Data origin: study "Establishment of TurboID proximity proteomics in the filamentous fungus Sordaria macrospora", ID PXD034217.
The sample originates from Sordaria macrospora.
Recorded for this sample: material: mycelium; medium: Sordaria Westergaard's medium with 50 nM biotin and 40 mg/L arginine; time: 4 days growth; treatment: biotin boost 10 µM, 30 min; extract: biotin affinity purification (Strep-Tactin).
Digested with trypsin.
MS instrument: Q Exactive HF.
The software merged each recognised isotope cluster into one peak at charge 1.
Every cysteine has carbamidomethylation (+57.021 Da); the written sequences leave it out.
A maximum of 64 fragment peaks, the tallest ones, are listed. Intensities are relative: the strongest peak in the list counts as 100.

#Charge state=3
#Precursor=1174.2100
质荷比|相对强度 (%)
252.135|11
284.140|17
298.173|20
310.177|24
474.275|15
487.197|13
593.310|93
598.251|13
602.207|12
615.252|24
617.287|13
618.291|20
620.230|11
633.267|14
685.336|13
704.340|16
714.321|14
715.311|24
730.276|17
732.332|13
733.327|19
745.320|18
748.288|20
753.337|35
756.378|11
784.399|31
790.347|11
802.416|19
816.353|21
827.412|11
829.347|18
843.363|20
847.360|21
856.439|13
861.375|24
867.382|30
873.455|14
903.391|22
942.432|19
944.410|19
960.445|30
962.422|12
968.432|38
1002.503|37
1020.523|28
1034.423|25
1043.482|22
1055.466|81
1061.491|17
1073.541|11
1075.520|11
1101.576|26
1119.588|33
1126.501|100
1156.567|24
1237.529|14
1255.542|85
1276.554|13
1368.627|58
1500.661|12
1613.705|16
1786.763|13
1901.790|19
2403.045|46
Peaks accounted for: y2 310.177, y4 593.310, y5 753.337, y6 867.382, y7 968.432, y8 1055.466, y9 1126.501, y10 1255.542, y11 1368.627, y13 1613.705, b8 802.416, b9 873.455, b10 1020.523, b11 1119.588, y10-H2O 1237.529, b7-H2O 685.336, b8-H2O 784.399, b10-H2O 1002.503, b11-H2O 1101.576, internal-PW 284.140
Likeliest peptide: VGYNPATVAFVPISGFN[Deamidated]GDNMLEASTNCPWYK
Confidence: 0.60
Other contenders: VGYNPATVAFVPISGFNGDN[Deamidated]MLEASTNCPWYK, probability 0.10; other, probability 0.30
Same sequence; the site is what is uncertain.
Measured neutral mass: 3519.608 Da